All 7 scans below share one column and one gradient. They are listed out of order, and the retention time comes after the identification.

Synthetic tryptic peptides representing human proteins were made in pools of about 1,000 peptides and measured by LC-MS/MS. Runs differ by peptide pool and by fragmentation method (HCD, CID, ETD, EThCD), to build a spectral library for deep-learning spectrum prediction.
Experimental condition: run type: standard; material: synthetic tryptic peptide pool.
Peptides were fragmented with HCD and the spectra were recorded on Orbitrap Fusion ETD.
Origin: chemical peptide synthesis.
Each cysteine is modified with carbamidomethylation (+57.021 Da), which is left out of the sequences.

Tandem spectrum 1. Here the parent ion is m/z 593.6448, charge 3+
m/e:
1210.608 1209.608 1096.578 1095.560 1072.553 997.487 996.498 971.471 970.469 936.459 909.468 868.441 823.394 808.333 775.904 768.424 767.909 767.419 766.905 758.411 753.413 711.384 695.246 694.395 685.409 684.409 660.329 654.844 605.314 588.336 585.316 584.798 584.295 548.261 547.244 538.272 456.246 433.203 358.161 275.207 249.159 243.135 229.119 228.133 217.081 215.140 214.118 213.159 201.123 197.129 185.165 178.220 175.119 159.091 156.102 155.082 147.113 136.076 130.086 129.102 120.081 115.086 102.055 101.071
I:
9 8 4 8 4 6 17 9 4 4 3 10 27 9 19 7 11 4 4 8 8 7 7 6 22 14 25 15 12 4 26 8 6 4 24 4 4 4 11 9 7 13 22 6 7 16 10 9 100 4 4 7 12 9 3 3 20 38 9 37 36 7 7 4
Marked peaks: 101.071 (Q immonium); 102.055 (E immonium); 129.102 (y1-H2O); 130.086 (y1-NH3); 136.076 (Y immonium); 147.113 (y1); 185.165 (IV-CO internal); 201.123 (a2); 213.159 (IV internal); 214.118 (VN internal); 215.140 (IE-CO internal); 217.081 (SE internal); 228.133 (VQ internal); 229.119 (b2); 243.135 (IE internal); 275.207 (y2); 358.161 (b3); 456.246 (EIVN internal); 605.314 (y10²⁺); 654.844 (y11²⁺); 711.384 (y12²⁺); 753.413 (y6); 766.905 (y13-H2O²⁺); 767.419 (y13-H2O²⁺ 13C); 775.904 (y13²⁺); 868.441 (y7); 996.498 (y8); 997.487 (y8 13C); 1095.560 (y9); 1096.578 (y9 13C); 1209.608 (y10); 1210.608 (y10 13C)
Suggested sequence: DIEIVNVQDSEYVKK [99%]
Recorded at 34.7 min

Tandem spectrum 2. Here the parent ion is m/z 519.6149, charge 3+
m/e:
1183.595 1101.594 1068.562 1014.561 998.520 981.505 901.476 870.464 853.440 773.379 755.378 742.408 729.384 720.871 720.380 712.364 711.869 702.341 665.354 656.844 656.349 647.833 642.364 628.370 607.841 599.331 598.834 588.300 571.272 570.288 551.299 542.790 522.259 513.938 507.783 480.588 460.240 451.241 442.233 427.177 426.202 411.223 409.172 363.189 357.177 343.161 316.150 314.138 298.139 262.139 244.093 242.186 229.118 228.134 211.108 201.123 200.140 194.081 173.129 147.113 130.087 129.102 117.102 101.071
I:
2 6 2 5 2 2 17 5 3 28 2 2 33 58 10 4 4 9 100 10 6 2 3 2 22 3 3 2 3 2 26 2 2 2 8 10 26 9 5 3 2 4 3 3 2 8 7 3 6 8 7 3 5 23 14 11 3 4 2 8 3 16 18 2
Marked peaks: 101.071 (Q immonium); 129.102 (y1-H2O); 130.087 (y1-NH3); 147.113 (y1); 173.129 (LS-CO internal); 200.140 (a2); 201.123 (LS internal); 211.108 (b2-NH3); 228.134 (b2); 229.118 (DL internal); 242.186 (LK internal); 244.093 (QD internal); 262.139 (y2); 298.139 (DLS-H2O internal); 314.138 (PTD internal); 316.150 (DLS internal); 343.161 (b3); 357.177 (QDL internal); 363.189 (y3); 442.233 (y4-H2O); 451.241 (y8²⁺); 460.240 (y4); 507.783 (y9²⁺); 513.938 (prec-NH3³⁺); 542.790 (y10-NH3²⁺); 551.299 (y10²⁺); 570.288 (y5-H2O); 571.272 (y5-NH3); 588.300 (y5); 598.834 (y11-H2O²⁺); 599.331 (y11-NH3²⁺); 607.841 (y11²⁺); 656.844 (y12-NH3²⁺); 665.354 (y12²⁺); 702.341 (y6); 720.380 (y13-H2O²⁺); 720.871 (y13-NH3²⁺); 729.384 (y13²⁺); 773.379 (y7); 901.476 (y8); 1014.561 (y9); 1101.594 (y10)
Suggested sequence: VQDLSLKANQPTDK [99%]
Recorded at 22.0 min

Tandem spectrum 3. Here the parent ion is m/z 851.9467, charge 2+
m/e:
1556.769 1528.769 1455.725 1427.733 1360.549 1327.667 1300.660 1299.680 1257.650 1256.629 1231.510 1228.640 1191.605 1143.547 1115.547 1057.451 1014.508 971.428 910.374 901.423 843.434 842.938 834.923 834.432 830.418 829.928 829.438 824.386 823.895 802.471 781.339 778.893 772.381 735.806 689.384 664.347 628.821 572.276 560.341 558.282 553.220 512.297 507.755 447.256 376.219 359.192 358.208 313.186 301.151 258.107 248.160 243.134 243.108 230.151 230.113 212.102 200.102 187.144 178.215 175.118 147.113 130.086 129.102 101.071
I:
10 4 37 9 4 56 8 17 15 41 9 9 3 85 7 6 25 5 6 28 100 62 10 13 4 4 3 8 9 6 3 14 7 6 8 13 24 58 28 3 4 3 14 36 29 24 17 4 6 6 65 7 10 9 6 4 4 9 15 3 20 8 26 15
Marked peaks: 101.071 (Q immonium); 129.102 (y1-H2O); 130.086 (y1-NH3); 147.113 (y1); 200.102 (AQ internal); 212.102 (QT-H2O internal); 230.113 (QT internal); 230.151 (y2-H2O); 243.108 (b2); 243.134 (EL internal); 248.160 (y2); 301.151 (AQT internal); 313.186 (LAQ internal); 358.208 (y3-H2O); 359.192 (y3-NH3); 376.219 (y3); 447.256 (y4); 507.755 (b8²⁺); 512.297 (b4); 560.341 (y5); 572.276 (b9²⁺); 628.821 (b10²⁺); 664.347 (b11²⁺); 689.384 (y6); 772.381 (b6); 778.893 (b13²⁺); 802.471 (y7); 842.938 (prec-H2O²⁺); 843.434 (prec-NH3²⁺); 901.423 (b7); 1014.508 (b8); 1115.547 (a9); 1143.547 (b9); 1191.605 (y10); 1228.640 (a10); 1256.629 (b10); 1257.650 (b10 13C); 1299.680 (a11); 1327.667 (b11); 1427.733 (a12); 1455.725 (b12); 1528.769 (a13); 1556.769 (b13)
Suggested sequence: NQLREMELELAQTK [99%]
Recorded at 37.9 min

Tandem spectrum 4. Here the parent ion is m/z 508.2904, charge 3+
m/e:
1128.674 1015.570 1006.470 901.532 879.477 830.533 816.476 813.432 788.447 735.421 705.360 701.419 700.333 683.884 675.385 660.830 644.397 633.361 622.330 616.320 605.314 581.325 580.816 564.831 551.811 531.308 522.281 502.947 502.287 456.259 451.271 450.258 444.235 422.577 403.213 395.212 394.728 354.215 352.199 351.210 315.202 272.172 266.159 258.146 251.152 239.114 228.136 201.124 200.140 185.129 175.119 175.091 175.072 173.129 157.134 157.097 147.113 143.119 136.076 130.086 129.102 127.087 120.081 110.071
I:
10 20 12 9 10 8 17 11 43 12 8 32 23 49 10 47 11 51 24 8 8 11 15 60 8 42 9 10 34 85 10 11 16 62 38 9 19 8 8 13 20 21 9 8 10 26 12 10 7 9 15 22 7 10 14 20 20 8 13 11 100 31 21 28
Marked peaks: 110.071 (H immonium); 129.102 (a2); 157.097 (b2); 173.129 (VT-CO internal); 175.119 (y1); 200.140 (LN-CO internal); 201.124 (VT internal); 228.136 (LN internal); 239.114 (TH internal); 251.152 (HL internal); 258.146 (b3); 266.159 (y4²⁺); 272.172 (y2); 351.210 (y6²⁺); 352.199 (THL internal); 394.728 (y7²⁺); 395.212 (b4); 403.213 (y3); 422.577 (y11³⁺); 451.271 (y8²⁺); 456.259 (y12³⁺); 502.287 (prec-H2O³⁺); 531.308 (y4); 551.811 (b11-H2O²⁺); 564.831 (y10²⁺); 605.314 (b6-NH3); 622.330 (b6); 633.361 (y11²⁺); 644.397 (y5); 675.385 (y12-NH3²⁺); 683.884 (y12²⁺); 701.419 (y6); 735.421 (b7); 788.447 (y7); 879.477 (b9); 901.532 (y8); 1015.570 (y9); 1128.674 (y10)
Suggested sequence: GVTHLNISGLKMPR [99%]
Recorded at 33.4 min

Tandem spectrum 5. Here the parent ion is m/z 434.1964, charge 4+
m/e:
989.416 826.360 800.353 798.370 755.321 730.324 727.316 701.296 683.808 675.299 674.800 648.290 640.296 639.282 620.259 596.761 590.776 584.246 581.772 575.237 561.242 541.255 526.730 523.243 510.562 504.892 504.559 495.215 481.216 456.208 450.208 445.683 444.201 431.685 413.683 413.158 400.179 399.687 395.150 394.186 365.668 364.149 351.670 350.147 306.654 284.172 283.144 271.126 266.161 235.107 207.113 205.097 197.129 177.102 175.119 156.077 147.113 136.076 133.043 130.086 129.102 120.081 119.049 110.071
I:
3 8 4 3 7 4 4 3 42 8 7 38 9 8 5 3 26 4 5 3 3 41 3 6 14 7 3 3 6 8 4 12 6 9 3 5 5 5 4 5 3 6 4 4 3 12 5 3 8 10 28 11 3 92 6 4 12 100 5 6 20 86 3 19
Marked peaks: 110.071 (H immonium); 120.081 (F immonium); 129.102 (y1-H2O); 130.086 (y1-NH3); 133.043 (C(cam) immonium); 136.076 (Y immonium); 147.113 (y1); 177.102 (a2); 197.129 (VP internal); 205.097 (b2); 207.113 (YA-CO internal); 235.107 (YA internal); 266.161 (y2-H2O); 284.172 (y2); 350.147 (b3-H2O); 394.186 (y9³⁺); 395.150 (PCH internal); 444.201 (y3); 456.208 (y11³⁺); 510.562 (y12³⁺); 523.243 (y4-H2O); 541.255 (y4); 581.772 (y9-H2O²⁺); 590.776 (y9²⁺); 639.282 (y10-H2O²⁺); 648.290 (y10²⁺); 674.800 (y11-H2O²⁺); 675.299 (y11-NH3²⁺); 683.808 (y11²⁺); 800.353 (y6)
Suggested sequence: GFYADSRHCVPCHK [99%]
Recorded at 16.9 min

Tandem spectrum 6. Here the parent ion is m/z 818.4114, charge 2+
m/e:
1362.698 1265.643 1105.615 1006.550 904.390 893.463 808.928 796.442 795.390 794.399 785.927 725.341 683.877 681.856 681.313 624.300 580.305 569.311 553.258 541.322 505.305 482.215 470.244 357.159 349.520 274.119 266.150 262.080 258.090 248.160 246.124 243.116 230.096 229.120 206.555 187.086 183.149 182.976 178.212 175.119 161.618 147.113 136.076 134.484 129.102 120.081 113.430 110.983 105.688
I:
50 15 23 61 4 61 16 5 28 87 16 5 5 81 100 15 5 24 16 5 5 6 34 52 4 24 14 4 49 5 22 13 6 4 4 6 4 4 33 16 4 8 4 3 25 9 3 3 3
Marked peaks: 120.081 (F immonium); 175.119 (y1); 230.096 (PC-CO internal); 246.124 (a2); 258.090 (PC internal); 274.119 (b2); 357.159 (PCV internal); 470.244 (PCVL internal); 482.215 (y3); 553.258 (y4); 569.311 (PCVLV internal); 624.300 (y5); 681.313 (y6); 681.856 (y12²⁺); 725.341 (b6-H2O); 794.399 (y7); 795.390 (y7 13C); 893.463 (y8); 1006.550 (y9); 1105.615 (y10); 1265.643 (y11); 1362.698 (y12)
Suggested sequence: SWPCVLVLGAAFCR [99%]
Recorded at 56.4 min

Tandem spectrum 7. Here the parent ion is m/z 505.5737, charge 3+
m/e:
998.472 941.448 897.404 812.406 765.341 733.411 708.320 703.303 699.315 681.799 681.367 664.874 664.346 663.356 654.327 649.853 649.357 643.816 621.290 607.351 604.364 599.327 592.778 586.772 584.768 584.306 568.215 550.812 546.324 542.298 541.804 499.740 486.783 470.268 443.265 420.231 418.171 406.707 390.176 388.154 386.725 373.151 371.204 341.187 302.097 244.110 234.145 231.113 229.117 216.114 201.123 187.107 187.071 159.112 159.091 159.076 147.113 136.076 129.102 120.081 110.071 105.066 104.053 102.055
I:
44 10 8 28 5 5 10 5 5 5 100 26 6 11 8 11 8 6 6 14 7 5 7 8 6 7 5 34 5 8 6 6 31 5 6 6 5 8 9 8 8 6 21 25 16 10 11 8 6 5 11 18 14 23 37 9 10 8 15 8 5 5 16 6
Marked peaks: 102.055 (E immonium); 104.053 (M immonium); 110.071 (H immonium); 129.102 (y1-H2O); 147.113 (y1); 159.076 (GE-CO internal); 159.091 (W immonium); 159.112 (a2); 187.071 (GE internal); 187.107 (b2); 216.114 (GW-CO internal); 234.145 (y2); 244.110 (GW internal); 341.187 (y6²⁺); 371.204 (y3); 373.151 (WGE internal); 388.154 (SGWG internal); 406.707 (y7²⁺); 418.171 (SSGW internal); 470.268 (y4); 499.740 (y9²⁺); 592.778 (y10²⁺); 621.290 (y11²⁺); 663.356 (y6-H2O); 664.346 (y6-NH3); 681.367 (y6); 699.315 (y13-H2O²⁺); 703.303 (b7); 708.320 (y13²⁺); 812.406 (y7); 941.448 (y8); 998.472 (y9)
Suggested sequence: VSSGWGEMPNVHSK [99%]
Recorded at 27.9 min